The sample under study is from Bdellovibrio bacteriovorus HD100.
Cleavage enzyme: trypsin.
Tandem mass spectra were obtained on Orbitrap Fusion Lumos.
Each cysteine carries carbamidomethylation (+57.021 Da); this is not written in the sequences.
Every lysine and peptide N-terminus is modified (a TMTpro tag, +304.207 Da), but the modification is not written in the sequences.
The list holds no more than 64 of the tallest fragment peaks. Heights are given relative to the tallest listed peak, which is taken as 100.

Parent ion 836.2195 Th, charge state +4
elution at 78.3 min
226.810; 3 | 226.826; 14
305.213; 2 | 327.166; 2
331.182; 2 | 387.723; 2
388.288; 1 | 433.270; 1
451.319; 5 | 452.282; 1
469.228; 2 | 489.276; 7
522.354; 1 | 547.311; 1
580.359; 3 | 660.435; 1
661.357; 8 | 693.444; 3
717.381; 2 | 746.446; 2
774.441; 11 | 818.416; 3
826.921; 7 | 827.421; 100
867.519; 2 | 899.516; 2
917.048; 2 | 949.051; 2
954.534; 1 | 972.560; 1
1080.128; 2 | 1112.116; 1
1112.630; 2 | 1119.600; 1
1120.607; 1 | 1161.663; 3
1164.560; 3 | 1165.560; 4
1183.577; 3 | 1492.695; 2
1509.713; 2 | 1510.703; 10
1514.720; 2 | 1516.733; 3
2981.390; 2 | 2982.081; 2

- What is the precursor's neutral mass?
  Using (m/z − 1.00728) × 4, the mass is 3340.849 Da.

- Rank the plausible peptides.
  {"QNNIPTFPTQVGM(+15.99)KPEEILEK": "99%"}

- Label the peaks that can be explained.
  intact tag (305.21), b1+ (433.27), y1+ (451.32), b2+ (547.31), y2+ (580.36), b3+ (661.36), y3+ (693.44), a4+ (746.45), b4+ (774.44), y10-CH4SO++ (867.52), y10++ (899.52), y11-CH4SO++ (917.05), y11++ (949.05), b6-H2O+ (954.53), y14-CH4SO++ (1080.13), y14++ (1112.12), b7+ (1119.60), b7+ isotope (1120.61), y7+ (1161.66)